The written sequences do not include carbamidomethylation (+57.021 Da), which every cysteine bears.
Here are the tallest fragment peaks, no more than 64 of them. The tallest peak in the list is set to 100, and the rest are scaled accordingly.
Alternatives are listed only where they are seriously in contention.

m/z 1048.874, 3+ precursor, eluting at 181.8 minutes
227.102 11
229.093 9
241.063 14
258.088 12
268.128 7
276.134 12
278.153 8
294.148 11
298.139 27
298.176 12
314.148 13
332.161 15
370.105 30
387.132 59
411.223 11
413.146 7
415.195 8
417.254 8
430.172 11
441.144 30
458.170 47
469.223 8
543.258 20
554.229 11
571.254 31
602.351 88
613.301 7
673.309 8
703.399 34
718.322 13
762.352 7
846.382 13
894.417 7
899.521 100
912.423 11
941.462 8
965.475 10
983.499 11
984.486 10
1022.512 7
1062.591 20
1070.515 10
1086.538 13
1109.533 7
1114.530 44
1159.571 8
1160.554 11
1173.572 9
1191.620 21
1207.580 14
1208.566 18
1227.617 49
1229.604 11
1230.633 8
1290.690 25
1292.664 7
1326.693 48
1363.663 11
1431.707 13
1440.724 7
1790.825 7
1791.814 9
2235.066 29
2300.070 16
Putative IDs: {"FGLQEALSHMIVNNNSVVEYPVTPSTLGK": "90%"}
Chemical formula: C140H222N36O44S; Calculated monoisotopic mass: 3143.5961 Da; Explained intensity: 42%; Bond coverage: 11 of 28; Observed mass: 3143.600 Da
Ions assigned:
y6 602.351
y7 703.399
y9 899.521
y10 1062.591
y11 1191.620
y12 1290.690
b9 983.499
b10 1114.530
b11 1227.617
b12 1326.693
b13 1440.724
b9-H2O 965.475
a10 1086.538
internal-PVT 298.176
internal-NNSV 415.195
internal-LSHM 469.223

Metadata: The biological material was derived from Schistosoma mansoni. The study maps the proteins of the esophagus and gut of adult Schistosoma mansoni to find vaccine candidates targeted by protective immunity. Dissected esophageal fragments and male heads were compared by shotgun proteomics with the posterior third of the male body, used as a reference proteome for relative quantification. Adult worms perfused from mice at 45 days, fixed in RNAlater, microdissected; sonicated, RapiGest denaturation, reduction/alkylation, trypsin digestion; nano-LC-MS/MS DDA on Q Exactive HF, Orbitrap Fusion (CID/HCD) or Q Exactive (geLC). Sample conditions: material: male head; time: adult, 45 days after mouse infection; sex: male. The peptides come from proteins digested with trypsin.